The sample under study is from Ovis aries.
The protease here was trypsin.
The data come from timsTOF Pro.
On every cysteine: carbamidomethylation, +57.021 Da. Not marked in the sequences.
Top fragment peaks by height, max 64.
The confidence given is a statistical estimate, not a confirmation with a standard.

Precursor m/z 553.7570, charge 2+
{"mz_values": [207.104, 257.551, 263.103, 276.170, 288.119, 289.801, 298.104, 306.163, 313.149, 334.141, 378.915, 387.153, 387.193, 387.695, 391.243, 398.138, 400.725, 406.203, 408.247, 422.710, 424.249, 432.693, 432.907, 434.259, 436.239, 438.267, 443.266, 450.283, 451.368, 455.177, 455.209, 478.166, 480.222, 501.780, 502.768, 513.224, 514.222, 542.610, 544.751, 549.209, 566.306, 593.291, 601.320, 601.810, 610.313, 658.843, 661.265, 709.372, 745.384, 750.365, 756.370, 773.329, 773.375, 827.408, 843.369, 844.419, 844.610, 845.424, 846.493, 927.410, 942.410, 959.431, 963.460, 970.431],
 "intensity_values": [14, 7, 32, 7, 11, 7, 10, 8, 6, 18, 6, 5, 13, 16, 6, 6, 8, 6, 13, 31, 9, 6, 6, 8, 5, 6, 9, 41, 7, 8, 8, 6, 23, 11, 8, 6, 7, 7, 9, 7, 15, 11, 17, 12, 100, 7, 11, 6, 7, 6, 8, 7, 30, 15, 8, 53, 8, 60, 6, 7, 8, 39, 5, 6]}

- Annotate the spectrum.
  450.283 -> y3 +FKR, 610.313 -> y4 +C, 773.375 -> y5 +Y, 387.193 -> y5^2+, 844.419 -> y6 +A, 422.710 -> y6^2+, 959.431 -> y7 +D, 480.222 -> y7^2+, 263.103 -> b2 +FD, 334.141 -> b3 +A, 593.291 -> y4-17, 942.410 -> y7-17, 544.751 -> p-18^2+, 276.170 -> internal FK

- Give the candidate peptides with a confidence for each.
  FDAYCFKR - high, 99%

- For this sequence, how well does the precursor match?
  The error is -1.9 ppm relative to the theoretical m/z of 553.7580.